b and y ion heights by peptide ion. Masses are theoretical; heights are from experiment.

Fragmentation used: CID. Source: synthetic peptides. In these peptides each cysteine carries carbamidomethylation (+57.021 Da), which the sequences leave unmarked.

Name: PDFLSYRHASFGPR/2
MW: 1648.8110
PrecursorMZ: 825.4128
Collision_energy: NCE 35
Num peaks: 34
272.172 1 y2
329.193 1 y3
360.155 2 b3
386.198 1 y7++
440.222 1 b7++
464.249 1 y8++
473.239 1 b4
476.262 1 y4
544.270 1 b9++
545.781 1 y9++
560.271 1 b5
563.294 2 y5
587.786 1 b10++
589.297 1 y10++
634.331 3 y6
645.839 1 y11++
661.320 1 b11++
689.831 3 b12++
719.373 100 y12++
723.335 1 b6
738.357 1 b13++
771.390 13 y7
879.436 3 b7
927.491 1 y8
1016.495 1 b8
1087.532 1 b9
1090.554 1 y9
1174.564 1 b10
1177.586 1 y10
1290.670 1 y11
1321.632 1 b11
1378.654 1 b12
1437.739 1 y12
1475.707 1 b13

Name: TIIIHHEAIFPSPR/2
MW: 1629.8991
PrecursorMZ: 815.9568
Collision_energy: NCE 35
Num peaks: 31
272.172 4 y2
328.223 9 b3
359.204 8 y3
394.227 1 y7++
441.307 5 b4
456.257 24 y4
458.256 2 b8++
527.277 16 y9++
578.366 24 b5
588.332 4 b10++
595.807 42 y10++
603.325 53 y5
652.349 25 y11++
680.375 1 b12++
708.891 42 y12++
715.425 21 b6
716.409 22 y6
765.433 4 y13++
787.446 41 y7
844.468 14 b7
915.505 14 b8
916.489 52 y8
1028.589 35 b9
1053.548 100 y9
1175.657 21 b10
1190.607 52 y10
1272.710 2 b11
1303.691 8 y11
1359.742 2 b12
1416.775 3 y12
1456.795 1 b13

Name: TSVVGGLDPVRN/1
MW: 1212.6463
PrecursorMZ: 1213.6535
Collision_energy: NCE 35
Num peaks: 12
485.283 100 y4
600.310 1 y5
713.394 1 y6
729.378 2 b8
770.416 1 y7
826.430 1 b9
827.437 2 y8
925.499 1 b10
926.505 2 y9
1025.574 2 y10
1081.600 40 b11
1112.606 1 y11

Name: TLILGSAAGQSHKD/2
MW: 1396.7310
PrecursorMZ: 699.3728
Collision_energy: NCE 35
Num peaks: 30
215.139 16 b2
262.140 8 y2
328.223 25 b3
399.199 6 y3
407.196 1 y8++
441.307 9 b4
450.712 3 y9++
479.223 8 y10++
486.231 16 y4
498.329 5 b5
535.765 48 y11++
585.361 8 b6
592.307 78 y12++
614.289 12 y5
632.854 16 b13++
648.849 7 y13++
656.398 9 b7
671.311 68 y6
727.435 6 b8
742.348 37 y7
784.456 1 b9
813.385 23 y8
900.417 27 y9
912.515 5 b10
957.438 100 y10
999.547 5 b11
1070.522 55 y11
1136.606 15 b12
1183.607 10 y12
1264.701 1 b13

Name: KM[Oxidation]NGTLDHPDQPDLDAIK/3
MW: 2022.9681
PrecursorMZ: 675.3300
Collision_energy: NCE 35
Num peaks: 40
260.197 3 y2
276.138 3 b2
280.176 1 y5++
331.171 13 b6++
331.234 13 y3
386.216 3 y7++
390.181 5 b3
446.261 9 y4
447.202 5 b4
450.245 5 y8++
457.213 15 b8++
505.740 6 b9++
507.759 5 y9++
548.250 10 b5
556.285 100 y10++
559.345 25 y5
563.253 35 b10++
624.815 23 y11++
627.283 24 b11++
661.334 13 b6
682.328 2 y12++
733.322 21 b13++
771.425 28 y7
776.361 20 b7
789.394 3 y14++
789.865 7 b14++
817.905 5 y15++
847.378 29 b15++
874.926 20 y16++
882.896 30 b16++
899.483 13 y8
913.420 26 b8
939.439 44 b17++
948.444 81 y17++
1010.472 1 b9
1014.510 10 y9
1111.563 22 y10
1125.499 4 b10
1248.622 2 y11
1253.558 3 b11

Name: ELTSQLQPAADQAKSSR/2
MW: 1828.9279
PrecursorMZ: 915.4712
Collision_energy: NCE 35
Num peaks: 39
262.151 1 y2
344.182 1 b3
349.183 2 y3
431.214 1 b4
431.723 1 y8++
467.241 1 y9++
477.278 2 y4
515.767 1 y10++
548.315 2 y5
559.272 2 b5
579.797 1 y11++
636.339 3 y12++
672.356 5 b6
676.374 17 y6
700.368 1 y13++
741.383 1 b14++
743.884 5 y14++
784.899 1 b15++
791.401 7 y7
794.408 7 y15++
800.415 7 b7
850.950 4 y16++
862.438 6 y8
897.468 9 b8
933.475 2 y9
968.505 1 b9
1030.528 100 y10
1039.542 1 b10
1154.569 4 b11
1158.586 18 y11
1271.670 11 y12
1282.627 1 b12
1353.664 1 b13
1399.729 1 y13
1481.759 1 b14
1486.761 1 y14
1568.792 1 b15
1587.808 1 y15
1655.823 1 b16